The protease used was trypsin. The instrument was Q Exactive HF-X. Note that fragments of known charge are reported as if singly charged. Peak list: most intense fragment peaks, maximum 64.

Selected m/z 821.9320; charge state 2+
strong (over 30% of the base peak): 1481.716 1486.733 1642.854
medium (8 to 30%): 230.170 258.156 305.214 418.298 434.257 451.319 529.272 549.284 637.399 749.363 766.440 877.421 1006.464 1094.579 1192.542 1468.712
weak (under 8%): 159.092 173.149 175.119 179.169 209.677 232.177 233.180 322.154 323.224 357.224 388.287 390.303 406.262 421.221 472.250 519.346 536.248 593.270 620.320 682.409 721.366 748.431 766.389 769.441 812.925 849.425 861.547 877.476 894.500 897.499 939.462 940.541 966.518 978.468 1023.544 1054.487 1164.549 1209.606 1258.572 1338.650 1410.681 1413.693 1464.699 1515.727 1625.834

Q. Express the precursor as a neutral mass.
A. (m/z − 1.00728) × 2 = 1641.849 Da.

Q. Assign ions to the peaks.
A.
  159.092 W immonium
  305.214 cleaved tag
  406.262 a1
  434.257 b1
  451.319 y1
  549.284 b2
  620.320 b3
  637.399 y2
  721.366 a4
  748.431 y3-H2O
  749.363 b4
  766.440 y3
  812.925 parent-H2O 2+
  849.425 a5
  877.421 b5
  877.476 y4-NH3
  894.500 y4
  978.468 a6
  1006.464 b6
  1023.544 y5
  1094.579 y6
  1164.549 a7
  1192.542 b7
  1209.606 y7
  1642.854 parent

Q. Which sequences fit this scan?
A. (+304.21)-EDAEQEWK(+304.21)
Estimated confidence: 99%

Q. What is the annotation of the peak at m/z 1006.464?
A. The identity of the m/z 1006.464 peak is b6: the first 6 residues (EDAEQE), charge 1+.

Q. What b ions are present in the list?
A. b1, b2, b3, b4, b5, b6 and b7.

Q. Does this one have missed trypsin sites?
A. The peptide contains none.